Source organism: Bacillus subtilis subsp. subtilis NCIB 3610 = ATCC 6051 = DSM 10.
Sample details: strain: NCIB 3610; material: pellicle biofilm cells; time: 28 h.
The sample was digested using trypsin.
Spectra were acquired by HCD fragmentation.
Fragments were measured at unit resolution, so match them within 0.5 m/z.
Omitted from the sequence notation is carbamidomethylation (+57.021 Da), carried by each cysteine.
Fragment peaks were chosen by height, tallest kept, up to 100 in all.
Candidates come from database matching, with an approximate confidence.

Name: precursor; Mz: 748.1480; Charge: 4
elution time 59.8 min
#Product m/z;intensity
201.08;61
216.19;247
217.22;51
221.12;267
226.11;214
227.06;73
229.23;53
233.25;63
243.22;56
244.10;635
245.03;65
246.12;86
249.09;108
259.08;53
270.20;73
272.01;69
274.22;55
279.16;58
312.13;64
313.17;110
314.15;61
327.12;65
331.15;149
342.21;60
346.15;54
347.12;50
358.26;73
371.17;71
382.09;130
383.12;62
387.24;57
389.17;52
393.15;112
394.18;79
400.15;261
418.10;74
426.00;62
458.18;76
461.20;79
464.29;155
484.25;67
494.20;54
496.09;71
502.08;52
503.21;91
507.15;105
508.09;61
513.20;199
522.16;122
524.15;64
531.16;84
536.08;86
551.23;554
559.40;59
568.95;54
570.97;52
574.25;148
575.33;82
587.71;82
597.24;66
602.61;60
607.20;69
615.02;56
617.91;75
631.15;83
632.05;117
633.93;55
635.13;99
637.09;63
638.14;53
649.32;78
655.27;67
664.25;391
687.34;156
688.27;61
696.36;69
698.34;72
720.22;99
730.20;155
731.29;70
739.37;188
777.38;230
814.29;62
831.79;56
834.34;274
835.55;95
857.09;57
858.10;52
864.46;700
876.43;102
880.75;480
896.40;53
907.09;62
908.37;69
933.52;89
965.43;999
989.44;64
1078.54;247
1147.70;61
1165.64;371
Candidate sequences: {"QNVSLISSSSNIPNDVSKDFLLHFLSK": "probable"}
PTMs: none
Formula: C133H213N35O43
Precursor error: +2.4 ppm
Explained intensity: 13%
Bond coverage: 6 of 26
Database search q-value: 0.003
Measured neutral mass: 2988.563 Da
Order not shown by the fragments: Q1-N2, S4-I12, N14-L22, F24-K27
Matched peaks: [(216.19, "y2-H2O"), (226.11, "b2-NH3"), (243.22, "b2"), (342.21, "b3"), (494.20, "y4"), (587.71, "y15³⁺"), (631.15, "y5"), (664.25, "b13²⁺"), (880.75, "y15²⁺")]